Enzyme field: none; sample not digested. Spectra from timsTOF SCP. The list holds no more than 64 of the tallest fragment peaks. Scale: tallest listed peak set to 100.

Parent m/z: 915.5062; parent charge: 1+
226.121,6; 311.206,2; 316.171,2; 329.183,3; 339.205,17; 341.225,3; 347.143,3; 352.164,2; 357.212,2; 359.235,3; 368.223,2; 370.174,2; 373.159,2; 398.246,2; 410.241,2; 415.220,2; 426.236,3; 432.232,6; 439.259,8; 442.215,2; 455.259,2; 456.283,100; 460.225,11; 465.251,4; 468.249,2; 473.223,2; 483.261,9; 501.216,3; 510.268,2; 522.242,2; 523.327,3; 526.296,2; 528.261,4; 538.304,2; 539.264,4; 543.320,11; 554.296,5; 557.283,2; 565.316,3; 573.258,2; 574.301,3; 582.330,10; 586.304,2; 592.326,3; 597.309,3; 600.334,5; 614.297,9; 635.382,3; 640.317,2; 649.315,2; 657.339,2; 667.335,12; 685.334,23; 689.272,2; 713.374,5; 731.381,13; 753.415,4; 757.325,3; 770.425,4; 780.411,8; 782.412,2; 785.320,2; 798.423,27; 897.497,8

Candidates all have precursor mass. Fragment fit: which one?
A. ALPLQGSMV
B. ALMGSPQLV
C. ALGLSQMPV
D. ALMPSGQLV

ALMGSPQLV, option B.

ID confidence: 99%
Annotation:
226.121 internal-PQ
316.171 b3
339.205 internal-PQL
341.225 y3-H2O
359.235 y3
370.174 internal-GSPQ
373.159 internal-MGSP
426.236 internal-SPQL
432.232 a5
439.259 y4-NH3
442.215 b5-H2O
456.283 y4
460.225 b5
526.296 y5-NH3
539.264 b6-H2O
543.320 y5
557.283 b6
582.330 y6-H2O
600.334 y6
657.339 a7
667.335 b7-H2O
685.334 b7
713.374 y7-H2O
731.381 y7
770.425 a8
780.411 b8-H2O
798.423 b8
897.497 parent-H2O